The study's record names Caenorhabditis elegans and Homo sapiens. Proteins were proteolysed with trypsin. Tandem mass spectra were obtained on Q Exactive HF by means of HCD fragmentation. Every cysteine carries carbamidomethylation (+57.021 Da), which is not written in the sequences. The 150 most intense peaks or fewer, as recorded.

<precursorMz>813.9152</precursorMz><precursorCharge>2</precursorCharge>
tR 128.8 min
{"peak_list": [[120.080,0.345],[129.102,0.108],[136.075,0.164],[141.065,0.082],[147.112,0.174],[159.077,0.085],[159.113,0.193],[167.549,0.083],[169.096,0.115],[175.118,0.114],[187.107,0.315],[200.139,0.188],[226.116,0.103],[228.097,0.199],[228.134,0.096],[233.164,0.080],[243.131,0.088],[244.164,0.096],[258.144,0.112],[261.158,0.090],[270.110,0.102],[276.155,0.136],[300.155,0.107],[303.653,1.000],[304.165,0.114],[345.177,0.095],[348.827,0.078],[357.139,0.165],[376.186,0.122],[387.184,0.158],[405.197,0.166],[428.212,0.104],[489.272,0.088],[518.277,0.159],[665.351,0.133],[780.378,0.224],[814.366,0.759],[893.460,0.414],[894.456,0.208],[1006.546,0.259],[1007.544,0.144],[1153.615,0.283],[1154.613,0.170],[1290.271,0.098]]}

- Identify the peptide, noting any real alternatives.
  {"VSGTEFIIDFLEEK": "99%"}

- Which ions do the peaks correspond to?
  120.08 immonium F, 129.10 y1-H2O, 141.07 GT-H2O internal, 147.11 y1, 159.08 GT internal, 159.11 a2, 169.10 b2-H2O, 187.11 b2, 226.12 b3-H2O, 233.16 FI-CO internal, 258.14 y2-H2O, 261.16 FI internal, 276.16 y2, 345.18 b4, 376.19 IDF internal, 387.18 y3-H2O, 405.20 y3, 489.27 FIID internal, 518.28 y4, 665.35 y5, 780.38 y6, 893.46 y7, 894.46 y7 iso1, 1006.55 y8, 1007.54 y8 iso1, 1153.62 y9, 1154.61 y9 iso1

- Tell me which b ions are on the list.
  b2 and b4.

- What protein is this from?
  Failed axon connections homolog (FAXC, Q5TGI0, Homo sapiens), residues 157 to 170.

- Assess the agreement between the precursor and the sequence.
  Calculated m/z 813.9167 implies an error of -1.8 ppm.

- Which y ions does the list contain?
  y1, y2, y3, y4, y5, y6, y7, y8 and y9.